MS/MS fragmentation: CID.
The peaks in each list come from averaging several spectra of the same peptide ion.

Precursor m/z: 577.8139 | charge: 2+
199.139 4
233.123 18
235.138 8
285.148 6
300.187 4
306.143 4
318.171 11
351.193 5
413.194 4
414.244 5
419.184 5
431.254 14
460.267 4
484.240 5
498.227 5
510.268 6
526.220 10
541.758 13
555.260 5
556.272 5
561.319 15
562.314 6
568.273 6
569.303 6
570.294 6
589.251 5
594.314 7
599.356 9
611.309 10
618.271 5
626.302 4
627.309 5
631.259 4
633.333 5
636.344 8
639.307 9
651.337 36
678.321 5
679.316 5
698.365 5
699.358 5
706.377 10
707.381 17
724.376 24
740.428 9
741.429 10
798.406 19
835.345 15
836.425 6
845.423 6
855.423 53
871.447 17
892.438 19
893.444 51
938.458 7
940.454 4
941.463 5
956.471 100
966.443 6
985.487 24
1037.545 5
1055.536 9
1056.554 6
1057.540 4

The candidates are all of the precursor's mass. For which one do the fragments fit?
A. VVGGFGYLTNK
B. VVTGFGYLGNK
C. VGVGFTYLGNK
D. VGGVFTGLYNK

VVTGFGYLGNK, listed as B.

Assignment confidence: 99%
Fragment matches:
b2: 199.139
internal-LGN: 285.148
b3: 300.187
internal-TGF: 306.143
y3: 318.171
y4: 431.254
p-NH3²⁺: 569.303
y5: 594.314
y6: 651.337
y7: 798.406
y8: 855.423
y9-H2O: 938.458
y9: 956.471
y10: 1055.536
y10 iso1: 1056.554
y10 iso2: 1057.540